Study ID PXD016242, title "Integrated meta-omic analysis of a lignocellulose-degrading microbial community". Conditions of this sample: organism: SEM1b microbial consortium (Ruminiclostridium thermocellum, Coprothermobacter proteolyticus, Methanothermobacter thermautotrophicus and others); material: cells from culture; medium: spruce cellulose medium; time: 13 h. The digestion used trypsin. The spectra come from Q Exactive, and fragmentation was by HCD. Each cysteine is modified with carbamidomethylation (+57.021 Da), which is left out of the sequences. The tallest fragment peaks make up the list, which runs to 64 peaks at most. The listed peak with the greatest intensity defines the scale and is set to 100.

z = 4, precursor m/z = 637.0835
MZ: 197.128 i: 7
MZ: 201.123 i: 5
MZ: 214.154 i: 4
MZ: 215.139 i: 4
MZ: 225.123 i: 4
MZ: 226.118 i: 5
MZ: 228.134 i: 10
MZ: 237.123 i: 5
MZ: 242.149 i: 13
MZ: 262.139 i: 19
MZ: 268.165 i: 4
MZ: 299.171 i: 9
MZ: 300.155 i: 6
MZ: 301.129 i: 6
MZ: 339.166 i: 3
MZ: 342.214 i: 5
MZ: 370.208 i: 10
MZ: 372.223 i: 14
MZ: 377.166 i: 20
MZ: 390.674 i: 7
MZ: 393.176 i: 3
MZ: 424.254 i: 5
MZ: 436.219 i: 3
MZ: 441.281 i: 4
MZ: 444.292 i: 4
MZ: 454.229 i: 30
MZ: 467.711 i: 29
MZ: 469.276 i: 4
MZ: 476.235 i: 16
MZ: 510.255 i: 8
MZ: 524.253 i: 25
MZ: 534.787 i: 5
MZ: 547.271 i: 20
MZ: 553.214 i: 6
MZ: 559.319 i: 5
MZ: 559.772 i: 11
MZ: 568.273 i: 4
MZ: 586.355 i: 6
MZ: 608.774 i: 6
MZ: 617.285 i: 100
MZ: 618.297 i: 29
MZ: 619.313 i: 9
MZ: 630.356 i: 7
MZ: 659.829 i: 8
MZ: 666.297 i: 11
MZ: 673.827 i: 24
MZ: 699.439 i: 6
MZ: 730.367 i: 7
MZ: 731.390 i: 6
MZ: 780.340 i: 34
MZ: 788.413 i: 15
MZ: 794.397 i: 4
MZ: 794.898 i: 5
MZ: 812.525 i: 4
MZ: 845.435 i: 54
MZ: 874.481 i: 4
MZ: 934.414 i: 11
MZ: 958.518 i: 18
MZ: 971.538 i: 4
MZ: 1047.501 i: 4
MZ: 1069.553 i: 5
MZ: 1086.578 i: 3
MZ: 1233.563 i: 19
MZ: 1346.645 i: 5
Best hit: YHDHINPGLADLLQLGGLAAVDDK
Match confidence: 99%
Mods: none
Calculated monoisotopic mass: 2544.2973 Da
Share of listed intensity explained: 77%
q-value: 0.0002
Marked peaks:
MZ: 197.128 i: 7 ann: ?
MZ: 201.123 i: 5 ann: ?
MZ: 214.154 i: 4 ann: internal LQ-CO
MZ: 215.139 i: 4 ann: ?
MZ: 225.123 i: 4 ann: ?
MZ: 226.118 i: 5 ann: ?
MZ: 228.134 i: 10 ann: internal IN
MZ: 237.123 i: 5 ann: ?
MZ: 242.149 i: 13 ann: internal LQ
MZ: 262.139 i: 19 ann: y2+
MZ: 268.165 i: 4 ann: internal PGL
MZ: 299.171 i: 9 ann: internal QLG
MZ: 300.155 i: 6 ann: internal LAD
MZ: 301.129 i: 6 ann: b2+
MZ: 339.166 i: 3 ann: ?
MZ: 342.214 i: 5 ann: ?
MZ: 370.208 i: 10 ann: ?
MZ: 372.223 i: 14 ann: ?
MZ: 377.166 i: 20 ann: y3+
MZ: 390.674 i: 7 ann: b6++
MZ: 393.176 i: 3 ann: ?
MZ: 424.254 i: 5 ann: ?
MZ: 436.219 i: 3 ann: ?
MZ: 441.281 i: 4 ann: ?
MZ: 444.292 i: 4 ann: ?
MZ: 454.229 i: 30 ann: internal PGLAD
MZ: 467.711 i: 29 ann: b8++
MZ: 469.276 i: 4 ann: ?
MZ: 476.235 i: 16 ann: y4+
MZ: 510.255 i: 8 ann: ?
MZ: 524.253 i: 25 ann: b9++
MZ: 534.787 i: 5 ann: y11-H2O++
MZ: 547.271 i: 20 ann: y5+
MZ: 553.214 i: 6 ann: b4+
MZ: 559.319 i: 5 ann: ?
MZ: 559.772 i: 11 ann: b10++
MZ: 568.273 i: 4 ann: ?
MZ: 586.355 i: 6 ann: ?
MZ: 608.774 i: 6 ann: b11-NH3++
MZ: 617.285 i: 100 ann: b11++
MZ: 618.297 i: 29 ann: ?
MZ: 619.313 i: 9 ann: ?
MZ: 630.356 i: 7 ann: ?
MZ: 659.829 i: 8 ann: ?
MZ: 666.297 i: 11 ann: b5+
MZ: 673.827 i: 24 ann: b12++
MZ: 699.439 i: 6 ann: ?
MZ: 730.367 i: 7 ann: b13++
MZ: 731.390 i: 6 ann: y7+
MZ: 780.340 i: 34 ann: b6+
MZ: 788.413 i: 15 ann: y8+
MZ: 794.397 i: 4 ann: b14++
MZ: 794.898 i: 5 ann: b14++ 13C
MZ: 812.525 i: 4 ann: ?
MZ: 845.435 i: 54 ann: y9+
MZ: 874.481 i: 4 ann: y18-H2O++
MZ: 934.414 i: 11 ann: b8+
MZ: 958.518 i: 18 ann: y10+
MZ: 971.538 i: 4 ann: ?
MZ: 1047.501 i: 4 ann: b9+
MZ: 1069.553 i: 5 ann: y11-NH3+
MZ: 1086.578 i: 3 ann: y11+
MZ: 1233.563 i: 19 ann: b11+
MZ: 1346.645 i: 5 ann: b12+